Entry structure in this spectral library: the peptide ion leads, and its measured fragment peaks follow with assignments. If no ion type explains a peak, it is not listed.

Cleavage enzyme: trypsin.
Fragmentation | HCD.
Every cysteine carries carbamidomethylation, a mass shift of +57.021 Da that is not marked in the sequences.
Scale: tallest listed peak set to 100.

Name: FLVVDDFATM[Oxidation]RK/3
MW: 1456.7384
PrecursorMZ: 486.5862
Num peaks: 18
233.165 100 a2
261.159 34 b2
303.215 20 y2
385.205 16 y6++
500.229 22 y8++
549.766 27 y9++
551.296 19 y4
558.338 26 y5-CH4SO
567.298 15 y10-CH4SO++
599.299 26 y10++
599.800 29 y10++ isotope
622.332 29 y5
705.404 27 y6-CH4SO
769.395 16 y6
820.427 20 y7-CH4SO
884.433 16 y7
935.456 59 y8-CH4SO
999.453 44 y8
Estimated confidence: very high, 99%

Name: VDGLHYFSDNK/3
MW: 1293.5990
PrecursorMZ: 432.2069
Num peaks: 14
147.113 58 y1
187.107 29 a2
244.129 34 a3
261.155 100 y2
308.171 31 internal GLH
423.198 60 internal DGLH
455.707 39 y7++
463.215 27 y4
540.760 16 y9++
541.261 18 y9++ isotope
598.271 31 y10++
610.282 41 y5
773.345 56 y6
910.405 18 y7
Estimated confidence: very high, 99%

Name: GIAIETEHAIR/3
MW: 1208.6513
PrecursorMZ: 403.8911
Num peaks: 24
143.118 100 a2
157.133 64 internal IA-CO
171.113 22 b2
175.119 21 y1
185.128 23 internal IA
215.139 7 internal IE-CO
242.150 5 b3
243.133 5 internal IE
248.653 11 y4++
288.202 7 y2
296.161 4 internal AIE-H2O
314.172 4 internal AIE
359.240 20 y3
363.698 9 y6++
419.214 26 y7-H2O++
428.219 11 y7++
484.760 10 y8++
496.298 31 y4
520.279 9 y9++
625.341 18 y5
708.379 4 y6-H2O
726.388 48 y6
837.420 16 y7-H2O
855.431 74 y7
Estimated confidence: very high, 99%

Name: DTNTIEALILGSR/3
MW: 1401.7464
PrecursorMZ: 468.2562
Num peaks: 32
158.093 8 y1-NH3
175.119 15 y1
187.144 4 internal TI-CO
189.087 10 a2
198.087 3 internal TN-H2O
199.071 4 b2-H2O
199.180 10 internal LI-CO
215.139 3 internal TI
216.097 6 internal TN
217.082 5 b2
227.175 4 internal LI
245.124 4 y2-NH3
262.151 6 y2
302.145 7 y3-NH3
314.171 3 internal IEA
319.172 73 y3
414.161 15 b4-H2O
415.230 9 y4-NH3
432.172 10 b4
432.256 100 y4
527.249 9 b5-H2O
545.259 4 b5
545.340 50 y5
656.290 5 b6-H2O
658.423 11 y6
674.300 6 b6
727.322 10 b7-H2O
728.312 12 b7-NH3
729.464 9 y7
745.338 8 b7
840.418 5 b8-H2O
841.387 6 b8-NH3
Estimated confidence: very high, 99%

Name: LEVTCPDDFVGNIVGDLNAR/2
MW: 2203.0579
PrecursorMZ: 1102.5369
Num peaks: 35
175.119 7 y1
201.123 8 internal VT
215.139 15 a2
243.134 44 b2
262.086 11 internal TC
328.115 11 internal PDD
342.202 15 b3
343.143 6 internal VTC-H2O
360.198 8 y3
361.154 5 internal VTC
425.241 13 b4-H2O
443.252 11 b4
473.283 31 y4
475.183 7 internal PDDF
488.145 5 internal CPDD
574.251 5 internal PDDFV
585.271 5 b5-H2O
588.313 6 y5
603.278 5 b5
645.332 41 y6
744.401 34 y7
801.402 8 y15++
857.485 15 y8
971.521 16 y9
1028.548 66 y10
1127.616 22 y11
1274.680 22 y12
1389.717 14 y13
1504.740 7 y14
1584.774 6 y15-NH3
1585.772 6 y15-NH3 isotope
1601.793 89 y15
1602.791 100 y15 isotope
1761.817 13 y16
1762.821 16 y16 isotope
Estimated confidence: very high, 99%

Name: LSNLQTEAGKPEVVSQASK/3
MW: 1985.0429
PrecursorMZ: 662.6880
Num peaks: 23
147.112 16 y1
173.129 32 a2
186.123 14 internal GK
201.123 15 b2
202.082 15 internal SN
227.102 7 internal PE
234.145 13 y2
242.150 8 internal LQ
257.161 13 internal AGK
297.157 12 b3-H2O
305.182 8 y3
315.167 47 b3
520.272 20 y5
619.335 10 y6
665.354 14 y13++
718.412 15 y7
771.392 16 y15-NH3++
771.891 28 y15-NH3++ isotope
779.901 13 y15++
893.461 13 y17++
936.990 16 y18++
944.501 100 y9
1200.651 29 y12
Estimated confidence: very high, 99%